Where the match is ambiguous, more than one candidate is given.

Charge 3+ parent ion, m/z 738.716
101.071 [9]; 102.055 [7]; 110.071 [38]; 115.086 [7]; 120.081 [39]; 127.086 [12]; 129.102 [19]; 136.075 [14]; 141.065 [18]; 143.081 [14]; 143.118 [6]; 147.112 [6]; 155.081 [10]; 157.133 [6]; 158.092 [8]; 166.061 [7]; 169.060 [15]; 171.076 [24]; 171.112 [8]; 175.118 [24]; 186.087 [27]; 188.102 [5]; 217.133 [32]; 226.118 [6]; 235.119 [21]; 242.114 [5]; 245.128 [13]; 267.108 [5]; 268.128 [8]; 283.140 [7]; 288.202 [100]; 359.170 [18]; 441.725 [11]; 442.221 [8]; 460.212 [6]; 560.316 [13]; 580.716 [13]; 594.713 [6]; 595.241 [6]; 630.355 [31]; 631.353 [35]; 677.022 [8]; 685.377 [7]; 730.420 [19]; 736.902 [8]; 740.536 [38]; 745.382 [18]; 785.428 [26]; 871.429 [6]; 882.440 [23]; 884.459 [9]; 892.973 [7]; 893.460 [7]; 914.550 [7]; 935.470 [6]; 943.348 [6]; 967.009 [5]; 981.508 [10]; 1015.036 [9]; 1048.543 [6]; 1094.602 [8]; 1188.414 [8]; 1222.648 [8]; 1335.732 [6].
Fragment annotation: 101.071 [Imm-Q], 110.071 [Imm-H], 120.081 [Imm-F], 143.118 [int(GL-CO)], 158.092 [a2], 169.060 [b2-NH3], 171.112 [int(GL)], 175.118 [y1], 186.087 [b2], 217.133 [int(PF-CO)], 235.119 [int(PH)], 245.128 [int(PF)], 283.140 [b3], 288.202 [y2], 359.170 [int(NPF)], 441.725 [y8(2+)], 630.355 [y6], 677.022 [y18(3+)], 736.902 [y13(2+)], 745.382 [y7], 785.428 [y14(2+)], 882.440 [y8], 884.459 [y16-NH3(2+)], 892.973 [y16(2+)], 981.508 [y9], 1015.036 [y18(2+)], 1094.602 [y10], 1222.648 [y11], 1335.732 [y12]
Putative IDs:
  ANPFNTPHLQLVHDGLGDLR	99%
Mods: none | Molecular formula: C98H152N30O29 | Intensity explained: 59% | Protein match: Solute carrier family 25 member 3 (SLC25A3, Q00325) | Organism: Homo sapiens | Precursor neutral mass: 2213.126 Da

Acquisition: Sample from Homo sapiens. The sample: run type: fraction series; strain: MHCC97H; material: cells; health: hepatocellular carcinoma; method: Q Exactive, data-dependent LC-MS/MS. Fragmentation type: HCD.